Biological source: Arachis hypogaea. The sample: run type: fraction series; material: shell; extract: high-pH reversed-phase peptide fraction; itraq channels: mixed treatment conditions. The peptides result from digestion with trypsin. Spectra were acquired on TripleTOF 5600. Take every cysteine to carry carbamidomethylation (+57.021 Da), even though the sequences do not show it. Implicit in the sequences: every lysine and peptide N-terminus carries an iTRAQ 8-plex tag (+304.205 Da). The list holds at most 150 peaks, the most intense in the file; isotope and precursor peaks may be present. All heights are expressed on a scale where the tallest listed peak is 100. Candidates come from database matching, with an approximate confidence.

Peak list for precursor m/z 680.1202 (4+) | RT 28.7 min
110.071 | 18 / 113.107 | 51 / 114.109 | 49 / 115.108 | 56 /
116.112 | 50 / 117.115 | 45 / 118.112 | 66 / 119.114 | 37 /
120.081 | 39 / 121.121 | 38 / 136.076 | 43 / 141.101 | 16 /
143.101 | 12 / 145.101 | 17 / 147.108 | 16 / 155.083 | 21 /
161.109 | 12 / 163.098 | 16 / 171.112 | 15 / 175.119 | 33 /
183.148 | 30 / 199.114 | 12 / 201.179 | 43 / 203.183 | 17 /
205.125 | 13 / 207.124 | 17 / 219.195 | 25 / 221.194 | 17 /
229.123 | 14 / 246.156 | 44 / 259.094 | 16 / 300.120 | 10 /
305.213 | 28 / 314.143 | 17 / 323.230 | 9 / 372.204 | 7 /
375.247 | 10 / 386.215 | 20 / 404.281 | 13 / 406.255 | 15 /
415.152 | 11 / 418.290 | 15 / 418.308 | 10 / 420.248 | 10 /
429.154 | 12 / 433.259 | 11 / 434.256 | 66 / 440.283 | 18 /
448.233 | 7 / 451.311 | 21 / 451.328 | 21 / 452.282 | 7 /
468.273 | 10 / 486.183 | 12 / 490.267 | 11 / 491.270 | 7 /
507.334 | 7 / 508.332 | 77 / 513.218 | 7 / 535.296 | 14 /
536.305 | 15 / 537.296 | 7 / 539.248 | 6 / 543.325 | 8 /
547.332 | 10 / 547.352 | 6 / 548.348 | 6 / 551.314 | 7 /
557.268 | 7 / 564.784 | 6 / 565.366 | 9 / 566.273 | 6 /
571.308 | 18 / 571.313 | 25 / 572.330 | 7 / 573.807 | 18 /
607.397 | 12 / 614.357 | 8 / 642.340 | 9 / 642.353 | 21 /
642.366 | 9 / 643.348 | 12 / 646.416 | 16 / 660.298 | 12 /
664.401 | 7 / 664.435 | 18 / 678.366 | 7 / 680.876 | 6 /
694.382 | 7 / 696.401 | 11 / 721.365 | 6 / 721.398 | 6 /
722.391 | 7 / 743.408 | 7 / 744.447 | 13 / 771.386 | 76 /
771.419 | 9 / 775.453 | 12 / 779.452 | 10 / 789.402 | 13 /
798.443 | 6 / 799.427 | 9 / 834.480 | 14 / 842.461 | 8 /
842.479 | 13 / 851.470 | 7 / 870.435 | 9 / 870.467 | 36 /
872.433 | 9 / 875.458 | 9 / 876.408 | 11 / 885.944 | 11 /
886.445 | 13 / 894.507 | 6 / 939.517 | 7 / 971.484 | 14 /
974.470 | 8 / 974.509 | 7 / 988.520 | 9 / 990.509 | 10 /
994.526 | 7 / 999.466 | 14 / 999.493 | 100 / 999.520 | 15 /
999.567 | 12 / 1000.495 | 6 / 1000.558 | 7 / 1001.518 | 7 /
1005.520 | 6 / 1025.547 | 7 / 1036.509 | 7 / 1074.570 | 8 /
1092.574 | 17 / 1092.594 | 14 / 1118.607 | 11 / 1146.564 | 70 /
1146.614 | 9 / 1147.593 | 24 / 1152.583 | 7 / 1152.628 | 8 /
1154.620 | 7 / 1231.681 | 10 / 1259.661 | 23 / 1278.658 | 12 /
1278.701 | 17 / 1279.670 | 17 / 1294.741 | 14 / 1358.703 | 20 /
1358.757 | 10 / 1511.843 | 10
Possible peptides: {"EHAEVEFIVGPIPTDDGVGK": 0.99}
Molecular formula: C108[13C]14H193N29[15N]2O38 | Theoretical neutral mass: 2716.4533 Da | Precursor mass error: -0.6 ppm | Intensity explained: 45% | Cleavages seen: 15 of 19 | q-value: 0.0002 | Observed mass: 2716.452 Da | Order not fixed by the main ion series: G10-I12, P13-D15
Matched peaks: 999.493 = b6 | 508.332 = y2 | 771.386 = b4 | 1146.564 = b7 | 434.256 = b1 | 118.112 = reporter | 115.108 = reporter | 113.107 = reporter | 116.112 = reporter | 114.109 = reporter | 117.115 = reporter | 246.156 = y2-NH3^2+ | 121.121 = reporter | 119.114 = reporter | 870.467 = b5 | 571.313 = b2 | 1259.661 = b8 | 451.311 = y1 | 642.353 = b3 | 1358.703 = b9 | 110.071 = imm. H | 664.435 = y4 | 1092.574 = y8 | 646.416 = y4-H2O | 406.255 = a1 | 643.348 = y10-NH3^2+ | 607.397 = y3 | 779.452 = y5 | 614.357 = a3 | 842.461 = a5 | 1074.570 = y8-H2O | 543.325 = a2 | 851.470 = y14-NH3^2+ | 1000.495 = b6 M+1 | 564.784 = b7-H2O^2+ | 721.398 = y12-NH3^2+